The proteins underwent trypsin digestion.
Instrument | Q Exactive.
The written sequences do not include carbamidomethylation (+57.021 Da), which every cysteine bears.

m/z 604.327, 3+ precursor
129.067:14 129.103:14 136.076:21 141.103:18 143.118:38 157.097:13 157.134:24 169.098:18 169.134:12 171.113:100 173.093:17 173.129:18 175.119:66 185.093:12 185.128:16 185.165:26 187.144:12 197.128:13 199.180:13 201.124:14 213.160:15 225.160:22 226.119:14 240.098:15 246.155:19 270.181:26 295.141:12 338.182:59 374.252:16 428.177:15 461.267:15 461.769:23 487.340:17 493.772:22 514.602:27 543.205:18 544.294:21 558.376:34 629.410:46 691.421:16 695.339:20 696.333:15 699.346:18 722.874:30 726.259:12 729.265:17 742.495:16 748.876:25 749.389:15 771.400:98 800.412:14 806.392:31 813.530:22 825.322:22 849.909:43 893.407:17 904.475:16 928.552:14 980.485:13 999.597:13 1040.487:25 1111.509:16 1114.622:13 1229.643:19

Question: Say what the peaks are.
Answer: [(374.252, "y3 +ARK"), (487.340, "y4 +I"), (558.376, "y5 +A"), (629.410, "y6 +A"), (742.495, "y7 +L"), (813.530, "y8 +A"), (928.552, "y9 +D"), (999.597, "y10 +A"), (1114.622, "y11 +D"), (1229.643, "y12 +D"), (722.874, "y14++ +SQ"), (771.400, "y15++ +P"), (514.602, "y15+++"), (171.113, "b2 +VA"), (270.181, "b3 +V"), (129.103, "y1-H2O"), (143.118, "a2"), (428.177, "int PSQD"), (543.205, "int PSQDD")]

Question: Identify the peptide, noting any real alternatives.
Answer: VAVPSQDDADALAAIARK [99%]